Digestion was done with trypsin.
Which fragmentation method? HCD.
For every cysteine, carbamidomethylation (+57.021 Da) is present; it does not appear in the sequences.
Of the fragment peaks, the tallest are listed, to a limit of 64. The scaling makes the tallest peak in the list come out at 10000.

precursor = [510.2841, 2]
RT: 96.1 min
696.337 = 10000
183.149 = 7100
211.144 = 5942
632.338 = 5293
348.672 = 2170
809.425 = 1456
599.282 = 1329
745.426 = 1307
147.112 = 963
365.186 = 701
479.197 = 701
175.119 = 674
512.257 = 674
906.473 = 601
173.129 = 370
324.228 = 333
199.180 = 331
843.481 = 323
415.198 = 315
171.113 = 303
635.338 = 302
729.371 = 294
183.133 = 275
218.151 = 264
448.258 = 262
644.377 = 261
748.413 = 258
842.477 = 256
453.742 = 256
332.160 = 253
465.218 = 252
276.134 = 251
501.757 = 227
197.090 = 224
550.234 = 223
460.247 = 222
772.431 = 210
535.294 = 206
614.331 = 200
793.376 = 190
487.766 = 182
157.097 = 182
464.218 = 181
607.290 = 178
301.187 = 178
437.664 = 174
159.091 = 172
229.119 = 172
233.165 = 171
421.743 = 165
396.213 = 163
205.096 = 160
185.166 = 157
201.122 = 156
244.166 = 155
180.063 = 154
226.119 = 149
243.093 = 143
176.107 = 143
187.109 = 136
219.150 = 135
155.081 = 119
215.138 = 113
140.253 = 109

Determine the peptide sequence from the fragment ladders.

Precursor m/z 510.2841, charge 2+, neutral mass 1018.554 Da.

The y ladder begins at 19.018 (water plus a proton) and is read from the C-terminus:
y1 147.112: +128.094 = K
y2 218.151: +71.039 = A
y3 365.186: +147.035 = M(+15.99)
y4 512.257: +147.071 = F
y5 599.282: +87.025 = S
y6 696.337: +97.055 = P
y7 809.425: +113.088 = L/I
y8 906.473: +97.048 = P
Step from the last y ion to MH+: 113.09 = L/I

The b ions, taken from the N-terminus, build up from a proton (1.007):
b2 211.144: +210.137 = a gap that fits L/I + P (order open)
b3 324.228: +113.084 = L/I

Peptide match LPLPSFM[Oxidation]AK; calc. mass 1018.552 Da. The mass differences alone cannot distinguish L from I.

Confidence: 0.99
Annotated peaks:
147.112,y1
218.151,y2
365.186,y3
512.257,y4
599.282,y5
696.337,y6
348.672,y6(2+)
809.425,y7
906.473,y8
453.742,y8(2+)
211.144,b2
324.228,b3
201.122,y2-NH3
301.187,y3-CH4SO
448.258,y4-CH4SO
632.338,y6-CH4SO
745.426,y7-CH4SO
396.213,y7-H2O(2+)
842.477,y8-CH4SO
421.743,y8-CH4SO(2+)
183.149,a2
332.160,int. PSF
479.197,int. PSFM[Oxidation]
550.234,int. PSFM[Oxidation]A